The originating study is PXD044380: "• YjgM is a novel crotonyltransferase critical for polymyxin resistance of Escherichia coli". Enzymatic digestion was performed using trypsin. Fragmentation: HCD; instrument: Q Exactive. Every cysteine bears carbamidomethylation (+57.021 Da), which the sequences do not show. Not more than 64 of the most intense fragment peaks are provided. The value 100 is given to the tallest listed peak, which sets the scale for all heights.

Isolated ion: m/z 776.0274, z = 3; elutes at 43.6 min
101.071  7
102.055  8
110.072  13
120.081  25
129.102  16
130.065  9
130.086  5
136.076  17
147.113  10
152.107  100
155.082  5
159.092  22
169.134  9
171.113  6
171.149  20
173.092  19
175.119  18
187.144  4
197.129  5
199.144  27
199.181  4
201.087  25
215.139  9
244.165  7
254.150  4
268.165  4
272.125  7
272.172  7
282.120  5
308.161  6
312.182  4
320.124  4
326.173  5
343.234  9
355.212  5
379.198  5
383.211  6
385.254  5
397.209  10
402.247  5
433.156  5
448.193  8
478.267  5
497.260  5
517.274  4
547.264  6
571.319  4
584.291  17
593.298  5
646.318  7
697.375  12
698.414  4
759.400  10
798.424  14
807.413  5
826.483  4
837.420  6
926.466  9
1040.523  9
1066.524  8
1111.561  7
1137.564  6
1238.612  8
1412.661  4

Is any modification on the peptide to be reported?
Yes (crotonylation on K5).

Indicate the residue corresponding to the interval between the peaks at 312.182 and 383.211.
Gap of 71.029 observed, consistent with residue mass 71.037 for alanine (A).

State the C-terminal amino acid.
Arginine, symbol R.

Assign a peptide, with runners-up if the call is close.
#1 AEAEK[Crotonyl]WMDWANQTLSNAHR - confident, 99%

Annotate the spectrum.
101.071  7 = imm Q
102.055  8 = imm E
110.072  13 = imm H
120.081  25 = unassigned
129.102  16 = unassigned
130.065  9 = unassigned
130.086  5 = unassigned
136.076  17 = unassigned
147.113  10 = unassigned
152.107  100 = unassigned
155.082  5 = unassigned
159.092  22 = imm W
169.134  9 = unassigned
171.113  6 = unassigned
171.149  20 = unassigned
173.092  19 = a2
175.119  18 = y1
187.144  4 = unassigned
197.129  5 = unassigned
199.144  27 = unassigned
199.181  4 = unassigned
201.087  25 = b2
215.139  9 = unassigned
244.165  7 = unassigned
254.150  4 = unassigned
268.165  4 = unassigned
272.125  7 = b3
272.172  7 = unassigned
282.120  5 = unassigned
308.161  6 = unassigned
312.182  4 = y2
320.124  4 = unassigned
326.173  5 = unassigned
343.234  9 = unassigned
355.212  5 = unassigned
379.198  5 = internal AEK[Crotonyl]-H2O
383.211  6 = y3
385.254  5 = unassigned
397.209  10 = internal AEK[Crotonyl]
402.247  5 = unassigned
433.156  5 = internal WMD
448.193  8 = unassigned
478.267  5 = unassigned
497.260  5 = y4
517.274  4 = unassigned
547.264  6 = unassigned
571.319  4 = unassigned
584.291  17 = y5
593.298  5 = unassigned
646.318  7 = unassigned
697.375  12 = y6
698.414  4 = unassigned
759.400  10 = unassigned
798.424  14 = y7
807.413  5 = unassigned
826.483  4 = unassigned
837.420  6 = unassigned
926.466  9 = unassigned
1040.523  9 = y9
1066.524  8 = unassigned
1111.561  7 = y10
1137.564  6 = unassigned
1238.612  8 = unassigned
1412.661  4 = y12

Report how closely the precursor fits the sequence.
Theoretical m/z = 776.0272, thus error = +0.3 ppm.

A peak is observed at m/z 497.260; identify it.
mz=497.260; ion=y4; description=the last 4 residues (NAHR), charge 1+

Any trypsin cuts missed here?
No missed cleavages.